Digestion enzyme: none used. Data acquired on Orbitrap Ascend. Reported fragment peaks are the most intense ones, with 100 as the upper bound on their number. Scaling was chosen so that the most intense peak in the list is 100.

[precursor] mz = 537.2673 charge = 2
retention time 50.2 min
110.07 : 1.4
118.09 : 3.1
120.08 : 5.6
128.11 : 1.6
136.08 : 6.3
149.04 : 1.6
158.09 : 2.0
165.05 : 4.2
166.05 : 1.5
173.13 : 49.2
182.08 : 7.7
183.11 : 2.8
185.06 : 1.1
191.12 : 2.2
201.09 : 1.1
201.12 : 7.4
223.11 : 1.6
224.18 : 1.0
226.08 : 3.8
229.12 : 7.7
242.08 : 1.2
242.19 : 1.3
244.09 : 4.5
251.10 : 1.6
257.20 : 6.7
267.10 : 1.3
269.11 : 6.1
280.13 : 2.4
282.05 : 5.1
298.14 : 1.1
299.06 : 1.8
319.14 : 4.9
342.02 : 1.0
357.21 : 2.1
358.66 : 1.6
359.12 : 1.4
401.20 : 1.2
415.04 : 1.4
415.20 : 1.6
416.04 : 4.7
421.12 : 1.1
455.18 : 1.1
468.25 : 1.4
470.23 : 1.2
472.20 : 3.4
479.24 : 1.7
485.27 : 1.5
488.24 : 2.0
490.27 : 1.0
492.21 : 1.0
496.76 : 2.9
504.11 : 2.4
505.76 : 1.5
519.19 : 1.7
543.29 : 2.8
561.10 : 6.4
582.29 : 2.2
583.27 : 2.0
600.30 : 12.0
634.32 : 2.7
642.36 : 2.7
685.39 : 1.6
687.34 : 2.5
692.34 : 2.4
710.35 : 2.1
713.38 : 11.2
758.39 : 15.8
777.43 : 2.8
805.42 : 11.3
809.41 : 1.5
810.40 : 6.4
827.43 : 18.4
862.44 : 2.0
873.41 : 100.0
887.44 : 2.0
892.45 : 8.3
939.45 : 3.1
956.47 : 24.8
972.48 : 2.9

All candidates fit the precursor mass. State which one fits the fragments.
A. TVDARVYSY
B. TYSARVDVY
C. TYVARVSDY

Which one? A, TVDARVYSY.

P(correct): 0.99
Annotated peaks:
182.08,y1
269.11,y2
687.34,y5
758.39,y6
873.41,y7
972.48,y8
201.12,b2
543.29,b5
642.36,b6
805.42,b7
892.45,b8
251.10,y2-H2O
183.11,b2-H2O
298.14,b3-H2O
173.13,a2
777.43,a7
490.27,int(ARVY)
136.08,Y immonium